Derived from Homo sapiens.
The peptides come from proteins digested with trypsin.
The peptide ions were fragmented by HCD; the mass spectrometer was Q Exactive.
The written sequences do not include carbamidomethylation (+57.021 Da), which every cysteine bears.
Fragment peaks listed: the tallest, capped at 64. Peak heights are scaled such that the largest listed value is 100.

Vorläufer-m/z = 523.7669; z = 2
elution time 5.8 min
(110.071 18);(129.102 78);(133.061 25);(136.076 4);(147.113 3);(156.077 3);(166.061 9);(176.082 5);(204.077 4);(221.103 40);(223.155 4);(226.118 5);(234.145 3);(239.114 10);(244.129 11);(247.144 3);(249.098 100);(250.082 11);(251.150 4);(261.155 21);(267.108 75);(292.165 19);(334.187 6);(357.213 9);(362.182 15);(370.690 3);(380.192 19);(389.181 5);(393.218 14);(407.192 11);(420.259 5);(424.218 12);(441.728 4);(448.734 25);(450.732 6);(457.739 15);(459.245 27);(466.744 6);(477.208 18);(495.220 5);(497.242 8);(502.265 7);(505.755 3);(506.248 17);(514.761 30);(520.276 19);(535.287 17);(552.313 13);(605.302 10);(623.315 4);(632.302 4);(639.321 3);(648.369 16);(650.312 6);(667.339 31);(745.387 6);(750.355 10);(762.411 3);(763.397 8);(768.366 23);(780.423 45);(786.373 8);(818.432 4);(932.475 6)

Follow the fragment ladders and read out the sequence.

In neutral form, the 2+ precursor at m/z 523.7669 has a mass of 1045.519 Da.

Reading from the C-terminal end, the y series starts at water plus a proton (19.018):
y1 133.061: +114.043 = N
y2 261.155: +128.094 = K
y3 424.218: +163.063 = Y
y4 552.313: +128.095 = K
y5 667.339: +115.026 = D
y6 780.423: +113.084 = L/I
Step from the last y ion to MH+: 266.10 = maybe E + H; order not shown

From the N-terminus, the b series, with one proton (1.007) as its origin:
b2 267.108: +266.101 = maybe E + H; order not shown
b3 380.192: +113.084 = L/I
b4 495.220: +115.028 = D
b5 623.315: +128.095 = K
b6 786.373: +163.058 = Y
From: last b ion; to: whole peptide (MH+ - H2O); difference: 242.14 = maybe E + L/I, or K + N; order not shown

So far the sequence reads <gap 266.101>LDKYKN, with masses in place of the unread parts. L is written for L/I.

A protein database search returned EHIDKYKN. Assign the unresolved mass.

Gap 266.101 -> EH (266.102)
Total: 1045.519 Da calculated, 1045.519 Da from the precursor.

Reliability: confident
Fragment matches: 133.061 (y1+ +N), 261.155 (y2+ +K), 424.218 (y3+ +Y), 552.313 (y4+ +K), 667.339 (y5+ +D), 780.423 (y6+ +I), 459.245 (y7++ +H), 267.108 (b2+ +EH), 380.192 (b3+ +I), 495.220 (b4+ +D), 623.315 (b5+ +K), 786.373 (b6+ +Y), 457.739 (b7++ +K), 244.129 (y2-NH3+), 407.192 (y3-NH3+), 535.287 (y4-NH3+), 650.312 (y5-NH3+), 762.411 (y6-H2O+), 763.397 (y6-NH3+), 450.732 (y7-NH3++), 249.098 (b2-H2O+), 362.182 (b3-H2O+), 477.208 (b4-H2O+), 605.302 (b5-H2O+), 768.366 (b6-H2O+), 448.734 (b7-H2O++), 239.114 (a2+), 514.761 (precursor-H2O++), 223.155 (int HI-CO), 251.150 (int HI), 292.165 (int KY), 357.213 (int IDK), 420.259 (int KYK), 520.276 (int IDKY), 110.071 (imm. H), 136.076 (imm. Y)